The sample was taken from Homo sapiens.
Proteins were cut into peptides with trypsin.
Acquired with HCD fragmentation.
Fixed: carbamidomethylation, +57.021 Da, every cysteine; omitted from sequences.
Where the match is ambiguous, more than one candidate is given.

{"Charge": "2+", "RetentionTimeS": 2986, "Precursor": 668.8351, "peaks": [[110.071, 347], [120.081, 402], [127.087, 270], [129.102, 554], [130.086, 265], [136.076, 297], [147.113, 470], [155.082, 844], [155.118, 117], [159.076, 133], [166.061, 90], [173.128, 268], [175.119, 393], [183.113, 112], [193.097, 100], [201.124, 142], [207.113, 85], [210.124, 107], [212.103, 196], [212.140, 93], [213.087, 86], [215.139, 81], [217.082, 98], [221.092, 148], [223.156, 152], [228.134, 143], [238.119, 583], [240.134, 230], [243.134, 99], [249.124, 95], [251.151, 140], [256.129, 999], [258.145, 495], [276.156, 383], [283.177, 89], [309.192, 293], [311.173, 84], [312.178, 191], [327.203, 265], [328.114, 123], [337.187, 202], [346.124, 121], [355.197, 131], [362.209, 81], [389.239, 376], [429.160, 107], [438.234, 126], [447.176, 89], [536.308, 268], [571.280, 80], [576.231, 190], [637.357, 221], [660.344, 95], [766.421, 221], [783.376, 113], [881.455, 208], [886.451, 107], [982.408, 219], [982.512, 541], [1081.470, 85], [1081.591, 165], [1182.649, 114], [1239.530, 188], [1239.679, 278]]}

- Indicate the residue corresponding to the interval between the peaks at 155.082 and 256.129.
  For a gap of 101.047, the match is threonine (T), with residue mass 101.048.

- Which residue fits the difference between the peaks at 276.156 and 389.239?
  With a residue mass of 113.084, leucine or isoleucine (L/I) matches the gap of 113.083.

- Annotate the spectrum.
  147.11 is y1 +K, 276.16 is y2 +E, 389.24 is y3 +L, 536.31 is y4 +F, 637.36 is y5 +T, 155.08 is b2 +PG, 256.13 is b3 +T, 355.20 is b4 +V, 129.10 is y1-H2O, 130.09 is y1-NH3, 258.15 is y2-H2O, 238.12 is b3-H2O, 337.19 is b4-H2O, 438.23 is b5-H2O, 127.09 is a2, 228.13 is a3, 327.20 is a4, 159.08 is internal GT, 173.13 is internal TV-CO, 183.11 is internal TV-H2O, 201.12 is internal TV, 215.14 is internal LE-CO, 217.08 is internal TD, 243.13 is internal LE, 249.12 is internal TF, 328.11 is internal TDE-H2O, 346.12 is internal TDE, 362.21 is internal TFL, 447.18 is internal TDET, 120.08 is imm. F

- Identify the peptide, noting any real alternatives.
  PGTVTDETFLEK (confidence 99%)

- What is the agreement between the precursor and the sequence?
  Referenced to the computed m/z of 668.8352, the error is -0.1 ppm.

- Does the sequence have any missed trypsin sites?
  None were missed.

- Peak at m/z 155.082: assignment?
  m/z 155.082 = b2; the first 2 residues (PG), charge 1+.

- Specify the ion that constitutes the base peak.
  The ion at m/z 256.129 is b3, corresponding to the first 3 residues (PGT), charge 1+.